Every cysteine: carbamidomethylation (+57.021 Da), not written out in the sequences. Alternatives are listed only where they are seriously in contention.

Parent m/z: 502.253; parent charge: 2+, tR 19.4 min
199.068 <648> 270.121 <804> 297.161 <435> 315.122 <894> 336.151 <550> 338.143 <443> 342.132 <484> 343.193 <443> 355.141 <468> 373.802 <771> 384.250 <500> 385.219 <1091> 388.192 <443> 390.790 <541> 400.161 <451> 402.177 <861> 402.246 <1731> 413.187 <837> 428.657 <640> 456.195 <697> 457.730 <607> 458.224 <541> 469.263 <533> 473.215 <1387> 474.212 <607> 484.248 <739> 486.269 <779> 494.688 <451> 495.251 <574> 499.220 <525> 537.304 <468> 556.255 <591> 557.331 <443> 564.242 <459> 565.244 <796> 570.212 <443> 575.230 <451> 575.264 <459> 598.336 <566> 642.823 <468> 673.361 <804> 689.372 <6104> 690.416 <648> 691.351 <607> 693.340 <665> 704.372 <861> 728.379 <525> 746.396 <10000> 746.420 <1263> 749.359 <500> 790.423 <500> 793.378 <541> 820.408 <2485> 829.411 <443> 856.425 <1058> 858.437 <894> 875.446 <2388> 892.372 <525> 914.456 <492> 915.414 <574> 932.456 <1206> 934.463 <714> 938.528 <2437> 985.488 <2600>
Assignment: AGEGWTQVR [secure, 99%]
Formula: C43H66N14O14 | Intensity explained: 42% | Bonds covered: 5 of 8 | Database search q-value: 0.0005
Fragment matches:
402.25	y3+
689.37	y5+
746.40	y6+
875.45	y7+
932.46	y8+
385.22	y3-NH3+
486.27	y4-NH3+
728.38	y6-H2O+
914.46	y8-H2O+
457.73	y8-H2O++
458.22	y8-NH3++
473.22	internal-GWTQ

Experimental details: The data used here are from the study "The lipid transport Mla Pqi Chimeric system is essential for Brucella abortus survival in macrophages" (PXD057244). The sample was prepared from Brucella abortus. Experimental condition: material: cell lysate; extract: Strep-tag affinity pull-down of MpcA (MagStrep XT beads). Protein digestion was performed with trypsin. Acquisition was done on timsTOF Pro.